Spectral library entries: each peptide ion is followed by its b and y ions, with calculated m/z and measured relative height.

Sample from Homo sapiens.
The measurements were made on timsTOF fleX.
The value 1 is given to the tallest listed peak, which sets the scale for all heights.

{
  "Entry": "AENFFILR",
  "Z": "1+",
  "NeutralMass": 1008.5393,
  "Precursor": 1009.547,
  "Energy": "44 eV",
  "mz": [315.130, 722.351, 835.435, 609.267, 809.467],
  "intensity": [1.00, 0.58, 0.42, 0.32, 0.31],
  "annotation": ["b3+", "b6+", "b7+", "b5+", "y6+"]
}

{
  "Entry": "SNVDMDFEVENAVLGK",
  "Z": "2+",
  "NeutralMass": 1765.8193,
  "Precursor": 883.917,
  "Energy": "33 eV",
  "mz": [730.409, 301.151, 601.367, 662.245, 547.218, 1351.547, 1105.589, 829.478, 317.218, 1280.510, 1450.615, 416.287, 1037.424, 938.356, 416.178, 809.313, 204.134, 1351.656, 1466.683, 1220.616, 958.520, 1563.700],
  "intensity": [1.00, 0.89, 0.89, 0.88, 0.87, 0.84, 0.79, 0.78, 0.65, 0.56, 0.52, 0.49, 0.46, 0.42, 0.38, 0.37, 0.35, 0.29, 0.28, 0.26, 0.24, 0.21],
  "annotation": ["y7+", "b3+", "y6+", "b6+", "b5+", "b12+", "y10+", "y8+", "y3+", "b11+", "b13+", "y4+", "b9+", "b8+", "b4+", "b7+", "y2+", "y12+", "y13+", "y11+", "y9+", "b14+"]
}

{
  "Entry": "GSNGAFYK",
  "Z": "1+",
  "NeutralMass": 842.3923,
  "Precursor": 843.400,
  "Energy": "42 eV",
  "mz": [528.282, 316.125, 457.245, 585.303, 534.231, 699.346, 697.294, 387.162],
  "intensity": [1.00, 0.94, 0.81, 0.71, 0.52, 0.44, 0.42, 0.40],
  "annotation": ["y4+", "b4+", "y3+", "y5+", "b6+", "y6+", "b7+", "b5+"]
}

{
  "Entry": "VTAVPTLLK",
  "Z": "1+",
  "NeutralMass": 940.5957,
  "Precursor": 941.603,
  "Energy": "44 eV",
  "mz": [571.381, 795.497, 682.413, 670.450, 468.282, 474.329, 741.487],
  "intensity": [1.00, 0.94, 0.77, 0.52, 0.47, 0.43, 0.18],
  "annotation": ["y5+", "b8+", "b7+", "y6+", "b5+", "y4+", "y7+"]
}

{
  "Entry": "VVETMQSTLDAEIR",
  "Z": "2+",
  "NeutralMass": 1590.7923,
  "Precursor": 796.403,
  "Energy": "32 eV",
  "mz": [603.310, 199.144, 417.246, 288.203, 989.497, 488.283, 716.394, 688.333, 1032.532, 560.275, 1163.573, 817.441, 1304.604, 1264.620, 775.365, 1104.524, 904.473],
  "intensity": [1.00, 0.41, 0.41, 0.33, 0.29, 0.26, 0.25, 0.22, 0.20, 0.19, 0.16, 0.15, 0.15, 0.15, 0.13, 0.10, 0.09],
  "annotation": ["y5+", "b2+", "y3+", "y2+", "b9+", "y4+", "y6+", "b6+", "y9+", "b5+", "y10+", "y7+", "b12+", "y11+", "b7+", "b10+", "y8+"]
}

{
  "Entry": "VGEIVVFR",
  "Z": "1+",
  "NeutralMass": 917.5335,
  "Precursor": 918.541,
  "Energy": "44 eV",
  "mz": [498.292, 633.408, 399.224, 819.472, 597.361, 286.140],
  "intensity": [1.00, 0.73, 0.69, 0.67, 0.63, 0.47],
  "annotation": ["b5+", "y5+", "b4+", "y7+", "b6+", "b3+"]
}

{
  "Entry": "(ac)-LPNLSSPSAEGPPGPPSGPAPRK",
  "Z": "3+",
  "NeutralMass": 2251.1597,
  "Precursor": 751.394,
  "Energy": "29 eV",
  "mz": [751.392, 751.398, 1049.040, 909.468, 886.950, 906.516],
  "intensity": [1.00, 0.46, 0.13, 0.05, 0.02, 0.02],
  "annotation": ["y16++", "b7+", "y22++", "b9+", "y19++", "y9+"]
}

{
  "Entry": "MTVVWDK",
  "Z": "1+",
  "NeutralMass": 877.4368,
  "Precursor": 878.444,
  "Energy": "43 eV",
  "mz": [646.356, 747.404, 448.219, 617.312, 547.287, 732.339],
  "intensity": [1.00, 0.80, 0.76, 0.67, 0.24, 0.12],
  "annotation": ["y5+", "y6+", "y3+", "b5+", "y4+", "b6+"]
}